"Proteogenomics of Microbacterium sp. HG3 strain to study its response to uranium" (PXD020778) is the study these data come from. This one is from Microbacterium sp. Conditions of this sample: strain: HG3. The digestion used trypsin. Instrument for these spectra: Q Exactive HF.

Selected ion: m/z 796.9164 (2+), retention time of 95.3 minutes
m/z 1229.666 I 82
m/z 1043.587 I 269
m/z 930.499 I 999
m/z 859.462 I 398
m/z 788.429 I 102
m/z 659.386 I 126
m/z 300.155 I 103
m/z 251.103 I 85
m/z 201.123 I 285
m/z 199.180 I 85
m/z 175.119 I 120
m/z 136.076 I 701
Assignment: YSLDAIAAEATAAVAR
Assignment confidence: confident
Modified residues: none
Monoisotopic mass: 1591.8206 Da
Matched intensity: 97%
Cleavages seen: 8 of 15
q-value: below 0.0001
Explained peaks:
| m/z | ion |
|---|---|
| 175.119 | y1 |
| 659.386 | y7 |
| 788.429 | y8 |
| 859.462 | y9 |
| 930.499 | y10 |
| 1043.587 | y11 |
| 1229.666 | y13 |
| 251.103 | b2 |
| 201.123 | internal SL |
| 300.155 | internal LDA |
| 136.076 | immonium Y |